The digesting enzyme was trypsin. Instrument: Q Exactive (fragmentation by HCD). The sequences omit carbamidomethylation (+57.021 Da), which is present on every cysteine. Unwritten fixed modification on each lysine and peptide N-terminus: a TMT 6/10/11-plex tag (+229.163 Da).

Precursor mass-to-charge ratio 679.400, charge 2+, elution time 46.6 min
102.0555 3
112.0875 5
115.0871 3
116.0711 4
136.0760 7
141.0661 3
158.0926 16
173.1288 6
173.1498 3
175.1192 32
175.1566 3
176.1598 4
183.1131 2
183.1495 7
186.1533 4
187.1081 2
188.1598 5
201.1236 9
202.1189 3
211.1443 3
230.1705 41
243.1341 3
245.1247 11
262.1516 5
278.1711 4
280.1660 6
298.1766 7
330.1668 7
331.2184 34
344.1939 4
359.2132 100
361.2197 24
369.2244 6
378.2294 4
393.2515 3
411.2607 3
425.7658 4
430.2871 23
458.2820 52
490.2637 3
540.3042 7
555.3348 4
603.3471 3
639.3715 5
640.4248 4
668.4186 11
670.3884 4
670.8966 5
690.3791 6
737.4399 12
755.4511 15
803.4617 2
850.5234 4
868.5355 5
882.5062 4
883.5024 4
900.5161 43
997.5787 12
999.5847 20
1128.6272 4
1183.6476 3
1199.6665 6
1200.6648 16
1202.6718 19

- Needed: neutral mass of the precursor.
  1356.785 Da, which is the difference m/z − 1.00728 multiplied by 2.

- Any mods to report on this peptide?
  Modifications to report: none.

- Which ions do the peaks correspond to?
  m/z 175.12: y1 +R
m/z 262.15: y2 +S
m/z 361.22: y3 +V
m/z 490.26: y4 +E
m/z 603.35: y5 +L
m/z 690.38: y6 +S
m/z 803.46: y7 +I
m/z 900.52: y8 +P
m/z 999.58: y9 +V
m/z 359.21: b1 +E
m/z 458.28: b2 +V
m/z 555.33: b3 +P
m/z 668.42: b4 +I
m/z 755.45: b5 +S
m/z 868.54: b6 +L
m/z 997.58: b7 +E
m/z 158.09: y1-NH3
m/z 245.12: y2-NH3
m/z 344.19: y3-NH3
m/z 882.51: y8-H2O
m/z 737.44: b5-H2O
m/z 850.52: b6-H2O
m/z 331.22: a1
m/z 430.29: a2
m/z 640.42: a4
m/z 670.39: parent-H2O++
m/z 173.13: int IS-CO
m/z 183.11: int IS-H2O
m/z 183.15: int PI-CO
m/z 187.11: int VS
m/z 201.12: int IS
m/z 211.14: int PI
m/z 243.13: int LE
m/z 280.17: int PIS-H2O
m/z 298.18: int PIS
m/z 330.17: int SLE
m/z 411.26: int PISL
m/z 540.30: int PISLE
m/z 639.37: int PISLEV
m/z 102.06: imm. E
m/z 112.09: imm. R-NH3
m/z 230.17: tag ion
m/z 883.50: y8-H2O iso1

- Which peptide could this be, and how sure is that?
  EVPISLEVSR (99%)

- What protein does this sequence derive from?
  Synemin (Synm, Q70IV5), residues 577 to 586.

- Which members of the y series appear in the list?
  y1, y2, y3, y4, y5, y6, y7, y8 and y9.

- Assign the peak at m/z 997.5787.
  The m/z 997.5787 peak is b7, meaning the first 7 residues (EVPISLE), charge 1+.

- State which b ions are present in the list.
  b1, b2, b3, b4, b5, b6 and b7.